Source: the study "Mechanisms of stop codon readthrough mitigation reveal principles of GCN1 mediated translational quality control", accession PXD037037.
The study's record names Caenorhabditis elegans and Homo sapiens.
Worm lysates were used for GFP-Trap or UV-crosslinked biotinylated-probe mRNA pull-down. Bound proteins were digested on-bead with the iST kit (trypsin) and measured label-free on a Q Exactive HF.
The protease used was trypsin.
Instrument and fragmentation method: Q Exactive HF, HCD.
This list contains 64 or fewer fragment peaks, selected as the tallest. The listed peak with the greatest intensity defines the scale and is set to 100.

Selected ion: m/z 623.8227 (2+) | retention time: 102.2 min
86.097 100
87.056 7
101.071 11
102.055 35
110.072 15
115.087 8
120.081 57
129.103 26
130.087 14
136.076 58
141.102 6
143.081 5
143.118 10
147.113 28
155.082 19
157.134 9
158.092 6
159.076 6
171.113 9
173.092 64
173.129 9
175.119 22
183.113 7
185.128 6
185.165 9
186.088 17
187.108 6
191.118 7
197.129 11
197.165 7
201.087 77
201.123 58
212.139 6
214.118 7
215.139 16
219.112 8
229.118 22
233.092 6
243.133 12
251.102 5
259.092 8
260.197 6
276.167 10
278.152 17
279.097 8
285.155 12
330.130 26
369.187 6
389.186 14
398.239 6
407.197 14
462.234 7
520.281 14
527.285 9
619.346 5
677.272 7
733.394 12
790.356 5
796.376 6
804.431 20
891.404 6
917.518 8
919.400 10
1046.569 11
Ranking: {"AEEIANVIEMK": "99%"}
Mods: none; Intensity explained: 56%; Taxon: Caenorhabditis elegans; Precursor neutral mass: 1245.631 Da
Peaks accounted for: 86.10 [imm(L/I)], 87.06 [imm(N)], 102.06 [imm(E)], 129.10 [y1-H2O], 130.09 [y1-NH3], 147.11 [y1], 157.13 [internal IA-CO], 158.09 [internal AN-CO], 173.09 [a2], 185.13 [internal IA], 186.09 [internal AN], 201.09 [b2], 214.12 [internal NV], 215.14 [internal EI-CO], 243.13 [internal EI], 259.09 [internal EE], 278.15 [y2], 285.16 [internal ANV], 330.13 [b3], 389.19 [y3-H2O], 398.24 [internal IANV], 407.20 [y3], 520.28 [y4], 619.35 [y5], 733.39 [y6], 804.43 [y7], 917.52 [y8], 1046.57 [y9]